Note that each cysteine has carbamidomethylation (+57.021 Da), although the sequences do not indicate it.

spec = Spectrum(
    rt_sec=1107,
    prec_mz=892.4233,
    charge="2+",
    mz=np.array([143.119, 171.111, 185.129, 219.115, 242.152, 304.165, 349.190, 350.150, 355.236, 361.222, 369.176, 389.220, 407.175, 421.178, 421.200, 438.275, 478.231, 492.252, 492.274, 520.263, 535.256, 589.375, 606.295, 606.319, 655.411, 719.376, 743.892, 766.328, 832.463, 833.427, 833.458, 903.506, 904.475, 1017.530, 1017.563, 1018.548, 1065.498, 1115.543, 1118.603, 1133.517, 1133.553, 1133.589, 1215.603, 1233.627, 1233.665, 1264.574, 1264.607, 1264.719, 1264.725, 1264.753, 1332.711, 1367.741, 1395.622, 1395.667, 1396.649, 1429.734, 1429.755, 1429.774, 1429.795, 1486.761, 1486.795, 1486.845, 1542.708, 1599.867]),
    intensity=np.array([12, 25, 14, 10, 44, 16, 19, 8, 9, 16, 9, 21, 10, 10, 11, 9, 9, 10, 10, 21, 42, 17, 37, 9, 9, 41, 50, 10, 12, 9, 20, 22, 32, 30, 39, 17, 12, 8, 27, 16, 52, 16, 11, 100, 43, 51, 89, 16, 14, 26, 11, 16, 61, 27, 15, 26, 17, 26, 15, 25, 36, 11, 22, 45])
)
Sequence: AVAFMMDDALLAGEMAK
Confidence in the match: 0.99
Also possible: none found
Mods: none
Chemical formula: C77H126N18O24S3
Theoretical neutral mass: 1782.8354 Da
Error: -1.9 ppm
Cleavages seen: 13 of 16
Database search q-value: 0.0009
Precursor neutral mass: 1782.832 Da
Peak annotations: a_2 (143.119), b_2 (171.111), b_3 (242.152), y_3 (349.190), int. LLAG (355.236), a_4 (361.222), b_4 (389.220), y_4 (478.231), b_5 (520.263), y_5 (535.256), y_6 (606.295), y_7 (719.376), b_7 (766.328), y_8 (832.463), y_9 (903.506), y_11-H2O (1115.543), y_11 (1133.553), y_12 (1264.607), y_13 (1395.622), y_14 (1542.708)

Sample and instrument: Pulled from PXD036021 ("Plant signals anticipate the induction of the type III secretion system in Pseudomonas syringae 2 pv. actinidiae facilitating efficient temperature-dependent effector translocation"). In terms of species, the sample is from Pseudomonas syringae. The protease used was trypsin. The mass spectrometer was TripleTOF 5600.